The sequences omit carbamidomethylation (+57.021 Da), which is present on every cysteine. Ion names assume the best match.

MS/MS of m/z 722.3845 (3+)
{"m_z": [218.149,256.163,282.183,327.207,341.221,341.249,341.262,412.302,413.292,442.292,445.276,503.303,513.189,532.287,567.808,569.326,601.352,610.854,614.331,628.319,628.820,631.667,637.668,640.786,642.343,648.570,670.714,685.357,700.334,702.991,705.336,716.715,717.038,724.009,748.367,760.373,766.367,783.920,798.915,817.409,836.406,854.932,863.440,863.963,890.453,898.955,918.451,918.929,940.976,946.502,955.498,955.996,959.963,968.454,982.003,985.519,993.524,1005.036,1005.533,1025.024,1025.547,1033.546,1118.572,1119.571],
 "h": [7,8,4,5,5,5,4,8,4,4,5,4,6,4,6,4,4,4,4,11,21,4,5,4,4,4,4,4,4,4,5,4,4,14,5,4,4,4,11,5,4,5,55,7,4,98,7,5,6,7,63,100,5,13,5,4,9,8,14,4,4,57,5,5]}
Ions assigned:
218.15: y2
256.16: b3
341.22: internal GVLA
445.28: y4
567.81: b11(2+)
569.33: b6
628.32: y11(2+)
716.72: precursor-17(3+)
798.92: y14(2+)
817.41: y7
854.93: y15-17(2+)
863.44: y15(2+)
890.45: y16-17(2+)
898.96: y16(2+)
918.45: y8
946.50: y17-18(2+)
955.50: y17(2+)
956.00: y17(2+) M+1
1005.04: y18(2+)
1005.53: y18(2+) M+1
1025.02: y19-17(2+)
1033.55: y19(2+)
1118.57: y10
1119.57: y10 M+1
Best match: VGVLAEDLLHSLTENEQVAK (0.99)
PTMs: none | Elemental formula: C94H157N25O33 | Mass error: -2.7 ppm | Neutral mass: 2164.132 Da

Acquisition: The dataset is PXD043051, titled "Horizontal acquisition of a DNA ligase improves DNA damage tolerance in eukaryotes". Sample source (organism): Adineta vaga. Experimental condition: material: whole animal soluble protein extract. Proteolysis: trypsin. MS instrument: timsTOF Pro.